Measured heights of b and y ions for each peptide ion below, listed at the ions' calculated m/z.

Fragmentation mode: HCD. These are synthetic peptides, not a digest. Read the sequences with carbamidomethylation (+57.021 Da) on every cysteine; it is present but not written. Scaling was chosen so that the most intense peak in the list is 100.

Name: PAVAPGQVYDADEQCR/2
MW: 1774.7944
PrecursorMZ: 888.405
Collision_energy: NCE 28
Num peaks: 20
169.097 36 b_2
175.119 3 y_1
268.166 59 b_3
339.203 60 b_4
436.255 2 b_5
592.251 10 y_4
621.336 4 b_7
707.278 4 y_5
719.307 68 y_12++
720.404 8 b_8
754.825 37 y_13++
778.315 13 y_6
804.360 4 y_14++
883.467 4 b_9
893.342 9 y_7
1056.405 26 y_8
1155.474 13 y_9
1340.554 9 y_11
1437.606 100 y_12
1508.643 16 y_13

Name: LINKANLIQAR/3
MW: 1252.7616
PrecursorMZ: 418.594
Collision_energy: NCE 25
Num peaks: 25
175.119 5 y_1
187.611 1 y_3++
227.175 13 b_2
244.153 3 y_4++
246.156 7 y_2
300.695 1 y_5++
327.700 2 b_6++
341.218 1 b_3
374.215 55 y_3
384.242 3 b_7++
440.784 1 b_8++
457.283 16 y_8++
469.313 1 b_4
487.299 28 y_4
514.304 100 y_9++
540.350 2 b_5
570.846 44 y_10++
600.383 9 y_5
654.393 14 b_6
714.426 20 y_6
767.477 18 b_7
785.463 35 y_7
880.561 1 b_8
913.558 3 y_8
1027.601 1 y_9

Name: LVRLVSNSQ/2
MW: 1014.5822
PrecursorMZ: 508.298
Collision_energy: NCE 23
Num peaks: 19
147.076 80 y_1
213.160 12 b_2
234.108 67 y_2
291.210 1 b_5++
334.726 1 b_6++
348.151 6 y_3
369.261 15 b_3
391.748 4 b_7++
435.183 20 y_4
435.264 23 b_8++
482.345 11 b_4
534.252 3 y_5
581.413 100 b_5
647.336 3 y_6
668.445 28 b_6
782.488 75 b_7
803.437 18 y_7
869.520 75 b_8
902.505 3 y_8

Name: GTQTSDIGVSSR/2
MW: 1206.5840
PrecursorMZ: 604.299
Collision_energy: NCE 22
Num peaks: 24
159.076 9 b_2
175.119 3 y_1
262.151 10 y_2
287.135 16 b_3
349.183 73 y_3
388.183 36 b_4
410.712 1 y_8++
448.251 14 y_4
461.235 1 y_9++
475.215 8 b_5
505.273 100 y_5
525.265 88 y_10++
575.789 6 y_11++
590.242 12 b_6
618.357 31 y_6
703.326 24 b_7
733.384 44 y_7
760.347 5 b_8
820.416 69 y_8
859.416 18 b_9
921.464 84 y_9
946.448 2 b_10
1033.480 1 b_11
1049.522 8 y_10

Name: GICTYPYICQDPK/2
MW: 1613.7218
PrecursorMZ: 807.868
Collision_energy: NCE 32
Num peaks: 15
147.113 1 y_1
171.113 7 b_2
244.166 25 y_2
331.143 12 b_3
359.193 1 y_3
432.191 5 b_4
487.251 4 y_4
510.745 5 y_8++
592.276 1 y_9++
647.282 15 y_5
760.366 9 y_6
923.429 5 y_7
1020.482 100 y_8
1183.545 12 y_9
1284.593 9 y_10

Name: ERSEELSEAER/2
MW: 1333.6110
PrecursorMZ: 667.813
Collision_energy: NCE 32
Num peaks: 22
175.119 57 y_1
286.151 14 b_2
304.162 5 y_2
373.183 5 b_3
375.199 33 y_3
416.196 1 b_7++
480.717 2 b_8++
502.226 12 b_4
504.241 5 y_4
516.236 2 b_9++
591.273 23 y_5
603.291 100 y_10++
631.268 16 b_5
704.357 29 y_6
744.352 9 b_6
831.384 8 b_7
833.400 20 y_7
960.427 30 b_8
962.443 9 y_8
1031.464 16 b_9
1049.475 35 y_9
1160.507 29 b_10

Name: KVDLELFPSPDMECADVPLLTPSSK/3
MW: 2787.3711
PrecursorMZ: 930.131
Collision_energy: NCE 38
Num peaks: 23
147.113 6 y_1
228.171 2 b_2
234.145 16 y_2
321.177 12 y_3
343.198 6 b_3
418.230 100 y_4
421.753 4 y_8++
456.282 4 b_4
519.277 29 y_5
585.324 9 b_5
632.361 10 y_6
698.408 16 b_6
745.445 4 y_7
842.498 47 y_8
845.477 28 b_7
941.567 4 y_9
942.529 4 b_8
1029.562 7 b_9
1056.594 5 y_10
1127.631 3 y_11
1241.641 5 b_11
1287.661 3 y_12
1501.724 2 b_13

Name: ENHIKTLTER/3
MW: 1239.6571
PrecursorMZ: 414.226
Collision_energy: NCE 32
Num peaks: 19
175.119 28 y_1
203.108 3 y_3++
244.093 1 b_2
259.650 3 y_4++
304.162 14 y_2
362.193 1 b_6++
374.222 8 y_6++
381.152 20 b_3
405.209 100 y_3
430.764 2 y_7++
494.236 5 b_4
499.293 8 y_8++
518.293 50 y_4
556.315 2 y_9++
619.341 37 y_5
622.331 2 b_5
723.378 1 b_6
747.436 15 y_6
860.520 5 y_7

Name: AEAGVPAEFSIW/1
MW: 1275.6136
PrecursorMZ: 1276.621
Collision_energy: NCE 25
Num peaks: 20
201.087 1 b_2
205.097 1 y_1
272.124 1 b_3
318.181 1 y_2
329.146 3 b_4
405.213 1 y_3
428.214 12 b_5
525.267 4 b_6
552.282 2 y_4
596.304 6 b_7
681.324 2 y_5
725.346 13 b_8
752.361 1 y_6
849.414 100 y_7
872.415 17 b_9
948.483 2 y_8
959.447 12 b_10
1005.504 2 y_9
1072.531 16 b_11
1076.541 3 y_10

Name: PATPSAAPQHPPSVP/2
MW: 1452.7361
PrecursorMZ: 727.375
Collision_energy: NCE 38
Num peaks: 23
116.071 19 y_1
169.097 100 b_2
215.139 3 y_2
270.145 45 b_3
399.224 10 y_4
454.230 1 b_5
479.741 1 b_10++
496.277 100 y_5
525.267 2 b_6
576.793 1 b_12++
592.807 1 y_12++
596.304 4 b_7
633.336 9 y_6
643.330 1 y_13++
821.415 1 b_9
858.447 13 y_8
929.484 4 y_9
958.474 4 b_10
1000.521 3 y_10
1087.553 5 y_11
1184.606 15 y_12
1285.654 1 y_13
1356.691 1 y_14

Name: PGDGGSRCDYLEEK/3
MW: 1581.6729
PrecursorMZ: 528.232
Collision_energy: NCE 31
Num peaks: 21
147.113 19 y_1
155.081 12 b_2
270.108 7 b_3
276.155 19 y_2
314.146 1 b_7++
327.130 2 b_4
405.198 5 y_3
451.675 13 b_9++
518.282 3 y_4
533.206 12 b_10++
589.748 7 b_11++
628.782 3 y_10++
654.270 14 b_12++
657.293 26 y_11++
681.345 5 y_5
714.807 24 y_12++
718.791 5 b_13++
743.317 100 y_13++
902.342 2 b_9
1065.405 3 b_10
1178.490 2 b_11